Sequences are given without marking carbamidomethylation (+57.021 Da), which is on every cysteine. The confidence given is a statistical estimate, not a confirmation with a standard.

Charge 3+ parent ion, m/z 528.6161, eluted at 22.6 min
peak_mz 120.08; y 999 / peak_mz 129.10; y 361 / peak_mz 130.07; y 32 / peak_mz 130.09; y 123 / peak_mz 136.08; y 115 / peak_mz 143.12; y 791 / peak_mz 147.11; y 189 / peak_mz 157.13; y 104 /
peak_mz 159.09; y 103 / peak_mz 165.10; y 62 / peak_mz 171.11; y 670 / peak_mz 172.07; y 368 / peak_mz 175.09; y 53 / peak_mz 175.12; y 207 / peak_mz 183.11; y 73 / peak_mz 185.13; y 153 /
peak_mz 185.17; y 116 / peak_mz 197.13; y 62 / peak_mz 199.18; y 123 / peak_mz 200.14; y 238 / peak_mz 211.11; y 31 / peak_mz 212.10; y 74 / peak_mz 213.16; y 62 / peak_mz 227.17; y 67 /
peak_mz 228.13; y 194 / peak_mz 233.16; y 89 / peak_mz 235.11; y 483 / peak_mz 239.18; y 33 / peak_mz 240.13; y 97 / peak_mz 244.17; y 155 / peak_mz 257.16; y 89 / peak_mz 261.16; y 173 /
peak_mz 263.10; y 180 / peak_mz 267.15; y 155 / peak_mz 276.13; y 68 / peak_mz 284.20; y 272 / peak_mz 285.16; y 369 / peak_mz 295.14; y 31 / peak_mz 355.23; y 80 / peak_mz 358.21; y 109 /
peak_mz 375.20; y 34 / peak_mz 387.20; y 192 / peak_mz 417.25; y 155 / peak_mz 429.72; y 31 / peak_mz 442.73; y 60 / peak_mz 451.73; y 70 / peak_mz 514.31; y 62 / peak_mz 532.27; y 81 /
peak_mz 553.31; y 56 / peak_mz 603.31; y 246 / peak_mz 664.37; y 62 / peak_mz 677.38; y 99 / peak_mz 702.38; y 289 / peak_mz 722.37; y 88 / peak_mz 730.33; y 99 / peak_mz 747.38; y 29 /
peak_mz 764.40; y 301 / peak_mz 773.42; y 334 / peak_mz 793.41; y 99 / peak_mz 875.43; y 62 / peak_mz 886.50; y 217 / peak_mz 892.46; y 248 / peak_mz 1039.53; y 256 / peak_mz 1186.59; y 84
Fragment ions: y1 +K (147.11) | y2 +N (261.16) | y3 +P (358.21) | y4 +R (514.31) | y5 +Y (677.38) | y6 +S (764.40) | y7 +Q (892.46) | y8 +F (1039.53) | y9 +F (1186.59) | b2 +IG (171.11) | b3 +N (285.16) | y1-H2O (129.10) | y1-NH3 (130.09) | y6-NH3 (747.38) | y7-NH3 (875.43) | b3-H2O (267.15) | a2 (143.12) | a3 (257.16) | int GN (172.07) | int NL-CO (200.14) | int PN (212.10) | int NL (228.13) | int FQ (276.13) | int FF (295.14) | int NLF (375.20) | imm. F (120.08) | imm. Y (136.08)
Hits:
1. IGNLFFQSYRPNK, firm, 99%
Elemental formula: C74H110N20O19; Monoisotopic mass: 1582.8256 Da; Mass error: +0.5 ppm; Backbone bonds with an ion: 11 of 12; Neutral mass: 1582.826 Da; Order not shown by the fragments: I1-G2

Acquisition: Digestion was done with trypsin. What were the spectra measured on? Q Exactive.